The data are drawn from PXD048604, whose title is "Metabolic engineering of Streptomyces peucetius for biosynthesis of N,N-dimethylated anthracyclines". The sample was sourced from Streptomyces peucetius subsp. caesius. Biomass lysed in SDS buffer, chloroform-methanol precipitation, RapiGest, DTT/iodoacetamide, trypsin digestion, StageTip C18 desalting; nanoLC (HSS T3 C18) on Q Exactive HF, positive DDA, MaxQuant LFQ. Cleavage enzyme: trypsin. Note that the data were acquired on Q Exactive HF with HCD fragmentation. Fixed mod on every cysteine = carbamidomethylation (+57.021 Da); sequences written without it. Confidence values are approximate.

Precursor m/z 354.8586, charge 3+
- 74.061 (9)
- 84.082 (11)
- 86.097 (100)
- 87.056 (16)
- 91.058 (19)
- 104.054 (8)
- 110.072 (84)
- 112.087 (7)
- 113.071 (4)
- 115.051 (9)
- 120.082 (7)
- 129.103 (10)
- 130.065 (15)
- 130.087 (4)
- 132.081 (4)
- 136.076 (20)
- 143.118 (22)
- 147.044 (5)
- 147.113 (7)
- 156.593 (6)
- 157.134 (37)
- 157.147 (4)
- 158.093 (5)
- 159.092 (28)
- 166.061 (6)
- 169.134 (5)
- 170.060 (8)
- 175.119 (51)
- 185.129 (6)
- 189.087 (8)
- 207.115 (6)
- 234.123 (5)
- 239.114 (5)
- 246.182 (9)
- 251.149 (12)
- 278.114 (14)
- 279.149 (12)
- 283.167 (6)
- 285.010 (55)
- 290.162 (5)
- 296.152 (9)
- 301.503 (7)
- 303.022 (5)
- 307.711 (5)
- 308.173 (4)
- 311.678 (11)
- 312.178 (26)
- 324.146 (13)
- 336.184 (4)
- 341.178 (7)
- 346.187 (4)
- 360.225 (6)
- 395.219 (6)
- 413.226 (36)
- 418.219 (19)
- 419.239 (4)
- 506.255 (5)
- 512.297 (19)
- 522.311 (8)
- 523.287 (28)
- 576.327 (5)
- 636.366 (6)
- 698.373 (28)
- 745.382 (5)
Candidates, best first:
1. GGIHWVTHR | 95%
PTMs: none
Molecular formula: C48H71N17O11
Calculated monoisotopic mass: 1061.5519 Da
Precursor mass error: +1.9 ppm
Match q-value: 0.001
Protein match: Tricorn protease homolog (OGH68_11550, A0ABY6I7V6)
Species: Streptomyces peucetius
Interpreted peaks: immonium T 74.061 | immonium L/I 86.097 | a2 87.056 | immonium H 110.072 | immonium R-NH3 112.087 | b2 115.051 | y2++ 156.593 | y1-NH3 158.093 | immonium W 159.092 | y1 175.119 | y3++ 207.115 | TH internal 239.114 | IH internal 251.149 | y6+++ 279.149 | HW-CO internal 296.152 | GIH internal 308.173 | y2 312.178 | HW internal 324.146 | y5-NH3++ 341.178 | y3-H2O 395.219 | y3 413.226 | y6++ 418.219 | y4 512.297 | y5 698.373